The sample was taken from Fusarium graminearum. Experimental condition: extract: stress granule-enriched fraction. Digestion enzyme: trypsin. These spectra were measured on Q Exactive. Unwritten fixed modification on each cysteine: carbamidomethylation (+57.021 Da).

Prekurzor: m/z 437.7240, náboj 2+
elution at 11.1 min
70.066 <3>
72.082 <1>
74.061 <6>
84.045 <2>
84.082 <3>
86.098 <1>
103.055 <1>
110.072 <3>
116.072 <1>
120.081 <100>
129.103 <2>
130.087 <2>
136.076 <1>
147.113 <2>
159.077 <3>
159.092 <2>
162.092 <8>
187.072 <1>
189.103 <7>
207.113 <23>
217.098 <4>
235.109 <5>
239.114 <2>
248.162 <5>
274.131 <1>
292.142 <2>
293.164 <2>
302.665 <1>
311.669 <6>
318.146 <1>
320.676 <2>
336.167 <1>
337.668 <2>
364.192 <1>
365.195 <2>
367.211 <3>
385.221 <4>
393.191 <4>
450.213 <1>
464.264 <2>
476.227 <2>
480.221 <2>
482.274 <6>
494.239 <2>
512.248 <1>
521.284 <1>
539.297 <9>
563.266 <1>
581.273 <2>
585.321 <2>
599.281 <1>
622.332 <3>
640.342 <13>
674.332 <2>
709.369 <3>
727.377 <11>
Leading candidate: FSTGPHTK, secure
Modifications: none
Formula: C39H59N11O12
Monoisotopic mass: 873.4345 Da
Error: -1.2 ppm
Measured neutral mass: 873.433 Da
Order taken from the database: none
Labelled peaks: 120.08 imm. F | 207.11 a_2 | 640.34 y_6 | 727.38 y_7 | 539.30 y_5 | 311.67 y_6-H2O^2 | 74.06 imm. T | 482.27 y_4 | 235.11 b_2 | 248.16 y_2 | 385.22 y_3 | 393.19 internal-TGPH | 217.10 b_2-H2O | 84.08 imm. K-NH3 | 70.07 imm. P | 110.07 imm. H | 622.33 y_6-H2O | 709.37 y_7-H2O | 159.08 internal-TG | 367.21 y_3-H2O | 129.10 y_1-H2O | 147.11 y_1 | 320.68 y_6^2 | 130.09 y_1-NH3 | 464.26 y_4-H2O | 239.11 internal-HT | 292.14 internal-GPH | 521.28 y_5-H2O | 364.19 y_7^2 | 318.15 b_3-H2O | 336.17 internal-PHT